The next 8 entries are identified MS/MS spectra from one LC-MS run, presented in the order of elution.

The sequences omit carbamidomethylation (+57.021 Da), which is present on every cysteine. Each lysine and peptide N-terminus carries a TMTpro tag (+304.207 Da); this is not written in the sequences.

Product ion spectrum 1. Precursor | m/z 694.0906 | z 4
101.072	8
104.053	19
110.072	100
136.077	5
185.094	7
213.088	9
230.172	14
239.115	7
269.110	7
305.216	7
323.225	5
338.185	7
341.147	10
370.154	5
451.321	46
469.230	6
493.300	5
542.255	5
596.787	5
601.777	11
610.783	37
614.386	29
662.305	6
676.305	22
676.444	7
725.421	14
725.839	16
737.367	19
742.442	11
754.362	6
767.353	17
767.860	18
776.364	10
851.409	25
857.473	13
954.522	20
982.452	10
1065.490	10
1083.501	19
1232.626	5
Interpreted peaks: y1 +K = 451.321; y2 +Y = 614.386; y3 +Q = 742.442; y4 +D = 857.473; y5 +P = 954.522; b2 +TS = 493.300; b4 +ED = 737.367; b5 +N = 851.409; b6 +M = 982.452; b7 +T = 1083.501; b8^2+ +H = 610.783; b9^2+ +M = 676.305; b10^2+ +V = 725.839; b11^2+ +T = 776.364; y3-NH3 = 725.421; b7-H2O = 1065.490; b8-H2O^2+ = 601.777; b11-H2O^2+ = 767.353; int(PD-CO) = 185.094; int(PD) = 213.088; int(TH) = 239.115; int(HM) = 269.110; int(VTH) = 338.185; int(PDQ) = 341.147; int(MTH) = 370.154; imm Q = 101.072; imm M = 104.053; imm H = 110.072; imm Y = 136.077; tag ion = 305.216; b11-H2O^2+ iso1 = 767.860
Ranked matches:
1. TSEDNMTHMVTHMPDQYK (near certain)
Calculated monoisotopic mass: 2772.3167 Da
Explained intensity: 90%
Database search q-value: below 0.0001

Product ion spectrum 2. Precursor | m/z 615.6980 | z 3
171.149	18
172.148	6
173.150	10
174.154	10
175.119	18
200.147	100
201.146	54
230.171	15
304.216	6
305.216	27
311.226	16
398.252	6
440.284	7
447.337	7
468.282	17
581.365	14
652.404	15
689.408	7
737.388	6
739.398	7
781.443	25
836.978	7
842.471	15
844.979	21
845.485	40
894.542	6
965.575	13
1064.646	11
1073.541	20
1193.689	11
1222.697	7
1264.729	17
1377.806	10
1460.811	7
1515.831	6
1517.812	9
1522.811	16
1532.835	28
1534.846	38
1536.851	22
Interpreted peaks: y1 +R = 175.119; y2^2+ +K = 304.216; y5 +TGE = 894.542; y6 +A = 965.575; y7 +V = 1064.646; y8 +E = 1193.689; y9 +A = 1264.729; y10 +L = 1377.806; y10^2+ = 689.408; b1 +Y = 468.282; b2 +L = 581.365; b3 +A = 652.404; b4 +E = 781.443; a1 = 440.284; tag ion = 305.216
Ranked matches:
1. YLAEVATGEKR (near certain)
Calculated monoisotopic mass: 1844.0653 Da
Explained intensity: 30%
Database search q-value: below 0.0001

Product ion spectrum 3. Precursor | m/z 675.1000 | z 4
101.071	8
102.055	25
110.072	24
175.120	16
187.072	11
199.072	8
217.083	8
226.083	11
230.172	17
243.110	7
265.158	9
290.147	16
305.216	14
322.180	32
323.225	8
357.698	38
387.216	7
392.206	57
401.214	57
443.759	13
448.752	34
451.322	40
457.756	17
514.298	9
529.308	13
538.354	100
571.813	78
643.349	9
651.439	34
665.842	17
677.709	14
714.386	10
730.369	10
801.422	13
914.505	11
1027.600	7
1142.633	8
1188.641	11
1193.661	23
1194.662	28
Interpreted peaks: y1 +K = 451.322; y2 +S = 538.354; y3 +L = 651.439; b2 +SH = 529.308; b2^2+ = 265.158; b3 +N = 643.349; b3^2+ = 322.180; b4 +A = 714.386; b4^2+ = 357.698; b5 +S = 801.422; b5^2+ = 401.214; b6 +I = 914.505; b6^2+ = 457.756; b7 +I = 1027.600; b7^2+ = 514.298; b8^2+ +D = 571.813; b10^2+ +MG = 665.842; b11^2+ +E = 730.369; b5-H2O^2+ = 392.206; b6-H2O^2+ = 448.752; int(GE) = 187.072; int(ES-H2O) = 199.072; int(ES) = 217.083; int(NQ) = 243.110; imm Q = 101.071; imm E = 102.055; imm H = 110.072; tag ion = 305.216
Ranked matches:
1. SHNASIIDMGEESENQLSK (near certain)
Calculated monoisotopic mass: 2696.3573 Da
Explained intensity: 80%
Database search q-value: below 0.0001

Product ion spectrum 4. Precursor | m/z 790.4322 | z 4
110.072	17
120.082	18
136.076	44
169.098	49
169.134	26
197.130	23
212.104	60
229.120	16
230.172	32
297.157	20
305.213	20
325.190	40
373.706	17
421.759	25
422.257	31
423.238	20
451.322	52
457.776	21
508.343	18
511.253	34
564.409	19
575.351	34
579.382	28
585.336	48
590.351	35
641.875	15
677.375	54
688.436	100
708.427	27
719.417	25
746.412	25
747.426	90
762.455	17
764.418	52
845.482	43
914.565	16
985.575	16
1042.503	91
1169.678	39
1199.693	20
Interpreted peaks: y1 +K = 451.322; y2 +G = 508.343; y3 +A = 579.382; y4 +E = 708.427; y5 +H = 845.482; y5^2+ = 423.238; y9 = 1169.678; y9^2+ = 585.336; y10^2+ +L = 641.875; y12^2+ +PN = 747.426; b3 +DGL = 590.351; b4 +S = 677.375; b5 +S = 764.418; b7 +YD = 1042.503; b5-H2O = 746.412; int(PA) = 169.098; int(VP-CO) = 169.134; int(VP) = 197.130; int(PN) = 212.104; int(DL) = 229.120; int(QVP) = 325.190; imm H = 110.072; imm Y = 136.076; tag ion = 305.213
Ranked matches:
1. DGLSSYDLSQVPVPNLPAGVHEAGK (near certain)
Calculated monoisotopic mass: 3157.6905 Da
Explained intensity: 68%
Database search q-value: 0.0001

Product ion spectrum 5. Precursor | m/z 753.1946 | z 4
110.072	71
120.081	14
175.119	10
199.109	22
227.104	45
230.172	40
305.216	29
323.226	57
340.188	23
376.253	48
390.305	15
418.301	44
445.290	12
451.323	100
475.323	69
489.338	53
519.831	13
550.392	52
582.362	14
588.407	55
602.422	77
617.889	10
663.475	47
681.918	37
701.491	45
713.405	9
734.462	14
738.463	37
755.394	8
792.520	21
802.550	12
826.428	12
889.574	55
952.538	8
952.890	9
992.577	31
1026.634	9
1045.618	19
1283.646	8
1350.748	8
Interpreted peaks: y1 +K = 451.323; y2 +M = 582.362; y3 +M = 713.405; b4^2+ = 519.831; b6^2+ +PV = 617.889; b7^2+ +Q = 681.918; b8^2+ +L = 738.463; tag ion = 305.216
Ranked matches:
1. KETAPVQLPVSGPELAAMMK (very likely)
Calculated monoisotopic mass: 3008.7224 Da
Explained intensity: 20%
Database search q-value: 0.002

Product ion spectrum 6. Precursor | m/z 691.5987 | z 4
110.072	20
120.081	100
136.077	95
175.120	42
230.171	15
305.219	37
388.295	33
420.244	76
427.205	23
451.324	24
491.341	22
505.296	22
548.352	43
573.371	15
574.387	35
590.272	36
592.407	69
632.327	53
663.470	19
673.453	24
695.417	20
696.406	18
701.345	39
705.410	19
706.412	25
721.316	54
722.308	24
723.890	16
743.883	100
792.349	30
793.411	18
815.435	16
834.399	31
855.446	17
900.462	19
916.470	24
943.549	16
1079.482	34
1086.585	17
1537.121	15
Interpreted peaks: y1 +R = 175.120; y3 +HD = 427.205; y4 +Y = 590.272; y5 +M = 721.316; y6 +L = 834.399; y8 +NM = 1079.482; b1 +D = 420.244; b3 +PD = 632.327; b4 +C = 792.349; b7^2+ +FKD = 743.883; b8^2+ +V = 793.411; int(DCFK) = 855.446; imm H = 110.072; imm F = 120.081; imm Y = 136.077; tag ion = 305.219
Ranked matches:
1. DPDCFKDVVNMLMYHDR (near certain)
Calculated monoisotopic mass: 2762.3476 Da
Explained intensity: 57%
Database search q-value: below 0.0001

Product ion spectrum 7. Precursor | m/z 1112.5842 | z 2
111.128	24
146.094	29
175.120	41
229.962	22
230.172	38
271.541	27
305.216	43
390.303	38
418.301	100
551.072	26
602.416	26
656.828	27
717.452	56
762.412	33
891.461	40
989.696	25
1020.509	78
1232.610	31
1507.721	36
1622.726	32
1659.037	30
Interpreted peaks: y1 +R = 175.120; y6 = 762.412; y7 +E = 891.461; y8 +E = 1020.509; y12 = 1507.721; y13 +D = 1622.726; b1 +I = 418.301; b3 +LA = 602.416; b4 +D = 717.452; a1 = 390.303; tag ion = 305.216
Ranked matches:
1. ILADFQPDEEMTEILR (very likely)
Calculated monoisotopic mass: 2223.1418 Da
Explained intensity: 65%
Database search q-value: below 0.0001

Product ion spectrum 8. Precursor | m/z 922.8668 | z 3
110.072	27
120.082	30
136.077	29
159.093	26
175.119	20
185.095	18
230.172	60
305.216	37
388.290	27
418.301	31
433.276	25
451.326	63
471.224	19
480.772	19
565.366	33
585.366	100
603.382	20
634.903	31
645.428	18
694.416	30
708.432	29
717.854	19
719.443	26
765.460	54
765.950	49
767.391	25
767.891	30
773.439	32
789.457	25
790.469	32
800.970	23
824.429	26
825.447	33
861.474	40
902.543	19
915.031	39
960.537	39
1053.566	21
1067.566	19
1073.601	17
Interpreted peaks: y1 +K = 451.326; y2 +N = 565.366; y3 +E = 694.416; y4 +M = 825.447; y6 +DL = 1053.566; b1 +L = 418.301; b5^2+ = 585.366; b6^2+ +V = 634.903; b7^2+ +F = 708.432; b8^2+ +N = 765.460; b9^2+ +A = 800.970; b11^2+ +LD = 915.031; imm F = 120.082; tag ion = 305.216
Ranked matches:
1. LKGFDVFNALDLMENK (near certain)
Calculated monoisotopic mass: 2765.5608 Da
Explained intensity: 44%
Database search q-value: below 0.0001

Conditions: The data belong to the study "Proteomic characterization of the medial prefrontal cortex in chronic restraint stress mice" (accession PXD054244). This sample is of Mus musculus origin. The protein sample was treated with trypsin for digestion. The data come from Orbitrap Fusion Lumos.